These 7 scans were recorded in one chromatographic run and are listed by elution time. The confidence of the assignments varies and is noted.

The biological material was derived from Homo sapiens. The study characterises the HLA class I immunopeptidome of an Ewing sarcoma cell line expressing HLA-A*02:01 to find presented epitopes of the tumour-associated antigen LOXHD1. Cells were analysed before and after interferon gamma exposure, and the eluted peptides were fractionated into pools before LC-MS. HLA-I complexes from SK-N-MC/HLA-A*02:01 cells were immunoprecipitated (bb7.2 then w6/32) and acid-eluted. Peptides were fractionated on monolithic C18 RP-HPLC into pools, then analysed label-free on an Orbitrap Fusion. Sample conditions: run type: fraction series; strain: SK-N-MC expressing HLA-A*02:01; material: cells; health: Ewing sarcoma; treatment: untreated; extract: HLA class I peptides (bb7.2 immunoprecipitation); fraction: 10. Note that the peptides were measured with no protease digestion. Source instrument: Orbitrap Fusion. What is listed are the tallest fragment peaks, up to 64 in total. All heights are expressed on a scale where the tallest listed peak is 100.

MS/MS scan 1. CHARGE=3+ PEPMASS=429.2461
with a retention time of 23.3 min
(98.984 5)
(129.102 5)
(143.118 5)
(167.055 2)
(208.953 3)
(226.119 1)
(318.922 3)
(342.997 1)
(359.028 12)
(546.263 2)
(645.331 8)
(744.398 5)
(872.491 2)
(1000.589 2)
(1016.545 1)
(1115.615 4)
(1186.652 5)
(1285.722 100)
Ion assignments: 143.118 (a2+) | 645.331 (y6+) | 744.398 (y7+) | 872.491 (y8+) | 1000.589 (y9+) | 1115.615 (y10+) | 1285.722 (prec+)
Leading candidate: GLDKKVGAERNV (probable)
Backbone bonds with an ion: 5 of 11
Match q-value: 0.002

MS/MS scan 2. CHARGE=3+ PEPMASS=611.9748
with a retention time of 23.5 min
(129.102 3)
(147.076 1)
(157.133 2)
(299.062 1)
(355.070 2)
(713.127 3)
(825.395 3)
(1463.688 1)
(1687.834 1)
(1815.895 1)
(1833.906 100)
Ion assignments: 147.076 (y1+) | 157.133 (a2+) | 825.395 (y14++) | 1463.688 (y12+) | 1687.834 (b15+) | 1833.906 (prec+)
Leading candidate: ALSVKEETKEDAEEKQ (possible)

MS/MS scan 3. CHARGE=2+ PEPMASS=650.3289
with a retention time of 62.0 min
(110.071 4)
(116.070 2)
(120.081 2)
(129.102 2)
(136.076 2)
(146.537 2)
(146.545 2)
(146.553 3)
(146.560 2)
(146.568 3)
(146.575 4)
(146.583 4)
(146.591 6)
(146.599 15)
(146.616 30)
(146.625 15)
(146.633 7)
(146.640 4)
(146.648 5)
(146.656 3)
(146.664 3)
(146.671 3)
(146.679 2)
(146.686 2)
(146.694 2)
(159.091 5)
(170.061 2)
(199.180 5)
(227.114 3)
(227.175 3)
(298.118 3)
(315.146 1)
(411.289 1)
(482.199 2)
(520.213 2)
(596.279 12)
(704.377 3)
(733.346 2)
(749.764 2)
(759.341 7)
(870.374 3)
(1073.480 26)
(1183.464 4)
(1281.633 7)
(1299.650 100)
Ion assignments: 110.071 (imm. H) | 136.076 (imm. Y) | 159.091 (imm. W) | 199.180 (a2+) | 227.114 (y2+) | 227.175 (b2+) | 482.199 (y5-NH3+) | 596.279 (y6+) | 704.377 (b5+) | 759.341 (y7+) | 870.374 (y8-NH3+) | 1073.480 (y9+) | 1299.650 (prec+)
Leading candidate: IIWQYPNGTHA (probable)
Backbone bonds with an ion: 4 of 10
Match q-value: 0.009

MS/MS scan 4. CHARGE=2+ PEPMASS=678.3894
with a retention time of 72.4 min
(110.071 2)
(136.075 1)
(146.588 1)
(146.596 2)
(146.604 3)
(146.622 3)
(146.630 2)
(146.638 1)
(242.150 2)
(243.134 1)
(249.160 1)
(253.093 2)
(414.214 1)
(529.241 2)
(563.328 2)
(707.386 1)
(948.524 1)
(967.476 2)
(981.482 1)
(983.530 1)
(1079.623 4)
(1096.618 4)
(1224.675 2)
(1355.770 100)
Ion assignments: 110.071 (imm. H) | 136.075 (imm. Y) | 242.150 (y2-H2O+) | 243.134 (y2-NH3+) | 249.160 (a2+) | 414.214 (b3+) | 529.241 (b4+) | 983.530 (b8+) | 1079.623 (y9+) | 1096.618 (b9+) | 1224.675 (b10+) | 1355.770 (prec+)
Leading candidate: YLHDVKNILQL (probable)
Backbone bonds with an ion: 6 of 10
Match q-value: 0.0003

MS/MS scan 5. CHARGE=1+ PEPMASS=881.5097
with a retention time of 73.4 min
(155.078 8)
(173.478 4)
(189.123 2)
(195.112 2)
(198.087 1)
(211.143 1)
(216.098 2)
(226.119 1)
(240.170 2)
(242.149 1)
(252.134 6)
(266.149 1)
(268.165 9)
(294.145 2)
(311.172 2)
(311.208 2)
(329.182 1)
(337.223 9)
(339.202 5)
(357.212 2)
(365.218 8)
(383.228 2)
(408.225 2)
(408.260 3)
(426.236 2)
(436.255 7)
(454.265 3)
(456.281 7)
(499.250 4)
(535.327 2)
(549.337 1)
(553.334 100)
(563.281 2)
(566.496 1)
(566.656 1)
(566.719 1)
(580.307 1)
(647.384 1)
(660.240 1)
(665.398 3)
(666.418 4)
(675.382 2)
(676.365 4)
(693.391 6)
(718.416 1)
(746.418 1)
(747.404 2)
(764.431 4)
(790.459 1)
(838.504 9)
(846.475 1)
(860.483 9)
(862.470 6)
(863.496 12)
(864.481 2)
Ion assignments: 189.123 (y2+) | 195.112 (int PP) | 211.143 (int LP) | 216.098 (b2+) | 242.149 (int GLA) | 252.134 (int PPG) | 268.165 (int PGL) | 329.182 (b3+) | 339.202 (int PGLA) | 365.218 (int LPPG) | 408.225 (b4-H2O+) | 426.236 (b4+) | 436.255 (int PPGLA) | 456.281 (y5+) | 553.334 (y6+) | 563.281 (b6-NH3+) | 580.307 (b6+) | 665.398 (a7+) | 666.418 (y7+) | 675.382 (b7-H2O+) | 676.365 (b7-NH3+) | 693.391 (b7+) | 746.418 (b8-H2O+) | 747.404 (b8-NH3+) | 764.431 (b8+) | 863.496 (prec-H2O+) | 864.481 (prec-NH3+)
Leading candidate: QSLPPGLAV (confident)
Backbone bonds with an ion: 6 of 8
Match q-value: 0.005

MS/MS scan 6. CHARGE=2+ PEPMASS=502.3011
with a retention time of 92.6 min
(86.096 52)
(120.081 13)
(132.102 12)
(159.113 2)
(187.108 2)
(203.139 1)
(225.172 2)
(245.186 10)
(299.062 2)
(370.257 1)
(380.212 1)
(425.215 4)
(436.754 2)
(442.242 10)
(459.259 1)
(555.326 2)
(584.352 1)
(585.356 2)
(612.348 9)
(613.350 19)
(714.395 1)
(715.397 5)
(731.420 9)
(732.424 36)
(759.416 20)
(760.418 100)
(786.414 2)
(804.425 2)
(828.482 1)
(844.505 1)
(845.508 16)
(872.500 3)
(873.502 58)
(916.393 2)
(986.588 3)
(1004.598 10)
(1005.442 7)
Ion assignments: 86.096 (imm. L/I) | 120.081 (imm. F) | 132.102 (y1+) | 245.186 (y2+) | 380.212 (b7++) | 425.215 (b4-NH3+) | 436.754 (b8++) | 442.242 (b4+) | 555.326 (b5+) | 584.352 (a6+) | 612.348 (b6+) | 731.420 (a7+) | 759.416 (b7+) | 844.505 (a8+) | 872.500 (b8+)
Leading candidate: RIGDIGFIL (confident)
Backbone bonds with an ion: 5 of 8
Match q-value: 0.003

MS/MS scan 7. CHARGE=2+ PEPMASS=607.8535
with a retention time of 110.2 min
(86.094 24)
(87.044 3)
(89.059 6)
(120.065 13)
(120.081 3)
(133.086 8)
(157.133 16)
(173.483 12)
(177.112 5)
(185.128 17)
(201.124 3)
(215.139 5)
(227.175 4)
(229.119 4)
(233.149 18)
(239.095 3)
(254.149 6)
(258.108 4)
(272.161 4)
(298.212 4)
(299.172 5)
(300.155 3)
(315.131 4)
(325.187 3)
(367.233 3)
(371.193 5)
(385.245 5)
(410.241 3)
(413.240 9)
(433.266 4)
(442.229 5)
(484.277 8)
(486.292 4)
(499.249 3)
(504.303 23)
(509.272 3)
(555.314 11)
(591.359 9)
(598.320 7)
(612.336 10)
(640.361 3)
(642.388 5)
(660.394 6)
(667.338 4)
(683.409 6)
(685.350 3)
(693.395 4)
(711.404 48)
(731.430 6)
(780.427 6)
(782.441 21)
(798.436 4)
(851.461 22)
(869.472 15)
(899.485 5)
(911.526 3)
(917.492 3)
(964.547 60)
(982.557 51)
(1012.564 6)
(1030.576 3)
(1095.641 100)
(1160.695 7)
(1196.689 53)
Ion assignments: 120.065 (y1+) | 157.133 (a2+) | 185.128 (b2+) | 201.124 (int SL) | 215.139 (y2-H2O+) | 227.175 (int LL) | 229.119 (int LD) | 233.149 (y2+) | 254.149 (int ASL-H2O) | 258.108 (int DAA) | 272.161 (int ASL) | 298.212 (b3+) | 299.172 (int AAGV) | 300.155 (int LDA) | 315.131 (int DAAG) | 371.193 (int LDAA) | 385.245 (a4+) | 413.240 (b4+) | 433.266 (y4+) | 484.277 (b5+) | 486.292 (y5-H2O+) | 504.303 (y5+) | 555.314 (b6+) | 612.336 (b7+) | 642.388 (y7-H2O+) | 660.394 (y7+) | 683.409 (a8+) | 693.395 (b8-H2O+) | 711.404 (b8+) | 731.430 (y8+) | 782.441 (b9+) | 851.461 (b10-H2O+) | 869.472 (b10+) | 899.485 (y10-H2O+) | 917.492 (y10+) | 964.547 (b11-H2O+) | 982.557 (b11+) | 1012.564 (y11-H2O+) | 1030.576 (y11+) | 1095.641 (b12+)
Leading candidate: ALLDAAGVASLLT (confident)
Backbone bonds with an ion: 11 of 12
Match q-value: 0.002